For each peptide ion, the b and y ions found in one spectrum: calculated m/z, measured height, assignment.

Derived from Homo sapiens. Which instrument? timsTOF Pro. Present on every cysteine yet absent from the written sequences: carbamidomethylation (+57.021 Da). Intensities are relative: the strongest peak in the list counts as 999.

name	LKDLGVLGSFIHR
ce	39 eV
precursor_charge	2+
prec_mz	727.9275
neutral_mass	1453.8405
pic 357.21 / 999 b3 | pic 425.26 / 365 y3 | pic 572.33 / 80 y4 | pic 626.39 / 948 b6 | pic 716.38 / 335 y6 |
pic 739.47 / 160 b7 | pic 829.47 / 277 y7 | pic 928.54 / 503 y8 | pic 985.56 / 190 y9 | pic 1098.64 / 262 y10 |
pic 1213.67 / 335 y11
$$$$

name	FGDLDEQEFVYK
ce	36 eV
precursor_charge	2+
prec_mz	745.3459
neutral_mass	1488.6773
pic 310.18 / 505 y2 | pic 320.12 / 999 b3 | pic 409.24 / 339 y3 | pic 433.21 / 488 b4 | pic 548.24 / 226 b5 |
pic 556.31 / 220 y4 | pic 677.28 / 155 b6 | pic 685.36 / 155 y5 | pic 805.34 / 327 b7 | pic 813.41 / 345 y6 |
pic 934.38 / 149 b8 | pic 942.46 / 196 y7 | pic 1057.48 / 482 y8 | pic 1170.57 / 161 y9 | pic 1285.59 / 125 y10 |
pic 1342.62 / 291 y11
$$$$

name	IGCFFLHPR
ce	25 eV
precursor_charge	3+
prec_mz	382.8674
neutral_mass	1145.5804
pic 272.17 / 646 y2 | pic 335.20 / 542 y5²⁺ | pic 409.23 / 525 y3 | pic 522.31 / 827 y4 | pic 669.38 / 999 y5 |
pic 816.45 / 637 y6
$$$$

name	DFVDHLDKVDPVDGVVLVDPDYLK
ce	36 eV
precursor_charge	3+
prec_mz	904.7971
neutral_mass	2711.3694
pic 260.20 / 340 y2 | pic 423.26 / 618 y3 | pic 531.30 / 669 y9²⁺ | pic 592.78 / 649 b10²⁺ | pic 614.26 / 494 b5 |
pic 635.34 / 793 y5 | pic 690.84 / 443 b12²⁺ | pic 727.34 / 453 b6 | pic 748.36 / 299 b13²⁺ | pic 750.37 / 721 y6 |
pic 764.92 / 649 y14²⁺ | pic 776.87 / 639 b14²⁺ | pic 826.40 / 412 b15²⁺ | pic 842.37 / 474 b7 | pic 849.44 / 484 y7 |
pic 875.94 / 618 b16²⁺ | pic 932.48 / 525 b17²⁺ | pic 962.52 / 360 y8 | pic 970.46 / 124 b8 | pic 982.01 / 639 b18²⁺ |
pic 1039.53 / 628 b19²⁺ | pic 1061.59 / 649 y9 | pic 1088.05 / 484 b20²⁺ | pic 1145.57 / 999 b21²⁺ | pic 1184.56 / 608 b10
$$$$